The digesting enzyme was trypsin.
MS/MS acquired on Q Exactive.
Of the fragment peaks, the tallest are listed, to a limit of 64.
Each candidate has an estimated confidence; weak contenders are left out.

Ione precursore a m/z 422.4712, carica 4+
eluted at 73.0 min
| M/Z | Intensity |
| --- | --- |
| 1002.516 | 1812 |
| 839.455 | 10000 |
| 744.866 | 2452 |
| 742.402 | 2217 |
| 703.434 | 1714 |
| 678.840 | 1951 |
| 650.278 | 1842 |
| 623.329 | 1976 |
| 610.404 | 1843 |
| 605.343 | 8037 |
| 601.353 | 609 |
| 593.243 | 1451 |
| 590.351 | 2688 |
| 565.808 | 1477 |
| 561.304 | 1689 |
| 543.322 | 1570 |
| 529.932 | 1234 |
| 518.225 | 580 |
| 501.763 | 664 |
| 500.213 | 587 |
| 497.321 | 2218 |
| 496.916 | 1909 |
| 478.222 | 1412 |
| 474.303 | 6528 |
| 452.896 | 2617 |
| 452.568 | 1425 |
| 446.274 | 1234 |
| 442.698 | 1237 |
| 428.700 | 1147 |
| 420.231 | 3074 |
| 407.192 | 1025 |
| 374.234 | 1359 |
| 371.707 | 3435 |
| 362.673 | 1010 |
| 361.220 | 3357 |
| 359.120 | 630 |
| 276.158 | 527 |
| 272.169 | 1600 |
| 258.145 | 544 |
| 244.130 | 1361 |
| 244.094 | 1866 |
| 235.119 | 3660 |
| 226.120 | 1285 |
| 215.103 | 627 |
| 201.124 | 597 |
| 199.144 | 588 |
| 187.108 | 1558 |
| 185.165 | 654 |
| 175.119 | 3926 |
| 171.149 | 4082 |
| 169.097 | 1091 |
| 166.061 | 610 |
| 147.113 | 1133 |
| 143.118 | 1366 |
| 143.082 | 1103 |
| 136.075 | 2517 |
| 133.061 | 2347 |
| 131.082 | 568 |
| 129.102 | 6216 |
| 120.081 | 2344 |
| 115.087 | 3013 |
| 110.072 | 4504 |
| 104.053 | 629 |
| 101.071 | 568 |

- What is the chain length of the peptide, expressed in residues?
  Residues: 14.

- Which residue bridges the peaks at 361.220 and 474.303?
  Gap 113.083: leucine or isoleucine (L/I), residue mass 113.084.

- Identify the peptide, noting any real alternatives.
  VVDQDKYPHMLSVR
Conf.: 99%
Runners-up: none

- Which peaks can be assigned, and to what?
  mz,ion
839.455,y7
605.343,y5
474.303,y4
110.072,Imm-H
171.149,a2
175.119,y1
235.119,int(PH)
371.707,y6^2
361.220,y3
420.231,y7^2
136.075,Imm-Y
744.866,y12^2
742.402,y6
623.329,y10^2
678.840,y11-NH3^2
496.916,y12^3
244.094,int(DQ)
1002.516,y8
187.108,int(SV)
565.808,y9^2
244.130,int(DK)
529.932,y13^3
169.097,int(SV-H2O)
407.192,int(DKY)
501.763,y8^2
359.120,int(DQD)
104.053,Imm-M
215.103,int(VD)
201.124,int(LS)
199.144,b2
101.071,Imm-Q